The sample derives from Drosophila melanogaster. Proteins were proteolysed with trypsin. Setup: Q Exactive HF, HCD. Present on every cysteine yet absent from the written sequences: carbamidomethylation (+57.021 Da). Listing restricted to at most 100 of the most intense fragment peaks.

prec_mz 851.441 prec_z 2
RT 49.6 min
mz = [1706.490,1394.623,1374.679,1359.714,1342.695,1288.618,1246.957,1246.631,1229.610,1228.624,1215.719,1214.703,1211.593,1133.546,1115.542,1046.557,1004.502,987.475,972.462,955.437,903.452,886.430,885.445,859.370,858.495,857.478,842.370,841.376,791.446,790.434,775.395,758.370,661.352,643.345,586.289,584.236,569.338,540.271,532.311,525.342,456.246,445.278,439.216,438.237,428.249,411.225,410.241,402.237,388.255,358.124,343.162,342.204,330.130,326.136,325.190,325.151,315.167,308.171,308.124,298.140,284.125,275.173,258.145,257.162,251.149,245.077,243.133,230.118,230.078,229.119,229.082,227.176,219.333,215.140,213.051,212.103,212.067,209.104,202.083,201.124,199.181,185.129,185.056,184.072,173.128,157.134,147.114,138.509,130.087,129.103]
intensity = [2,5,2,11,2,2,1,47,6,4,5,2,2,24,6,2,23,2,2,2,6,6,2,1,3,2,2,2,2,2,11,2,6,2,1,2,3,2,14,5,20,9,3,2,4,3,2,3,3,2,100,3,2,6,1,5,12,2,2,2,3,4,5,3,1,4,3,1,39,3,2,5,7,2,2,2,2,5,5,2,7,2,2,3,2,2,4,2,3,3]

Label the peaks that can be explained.
b3+ at 343.162 | y11+ at 1246.631 | b2+ at 230.078 | y10+ at 1133.546 | y9+ at 1004.502 | b4+ at 456.246 | y5+ at 532.311 | a3+ at 315.167 | y7+ at 775.395 | y12+ at 1359.714 | y4+ at 445.278 | int LI-CO at 199.181 | y6+ at 661.352 | y8+ at 903.452 | y8-NH3+ at 886.430 | y11-NH3+ at 1229.610 | y10-H2O+ at 1115.542 | b3-NH3+ at 326.136 | a2+ at 202.083 | y2-NH3+ at 258.145 | b3-H2O+ at 325.151 | int LI at 227.176 | y4-NH3+ at 428.249 | y2+ at 275.173 | y11-H2O+ at 1228.624 | y1+ at 147.114 | int DL at 229.119 | y2-H2O+ at 257.162 | int LE at 243.133 | b4-NH3+ at 439.216 | y3+ at 388.255 | y1-NH3+ at 130.087 | y1-H2O+ at 129.103 | int DLI at 342.204 | y9-NH3+ at 987.475 | y6-H2O+ at 643.345 | int DL-CO at 201.124 | y7-NH3+ at 758.370 | b2-H2O+ at 212.067 | b2-NH3+ at 213.051 | y8-H2O+ at 885.445 | b4-H2O+ at 438.237 | y12-NH3+ at 1342.695 | int LE-CO at 215.140

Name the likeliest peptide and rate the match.
#1 NDLILETQNESGLQK (confident)

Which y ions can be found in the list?
y1, y2, y3, y4, y5, y6, y7, y8, y9, y10, y11 and y12.

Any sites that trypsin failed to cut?
Missed sites: 0.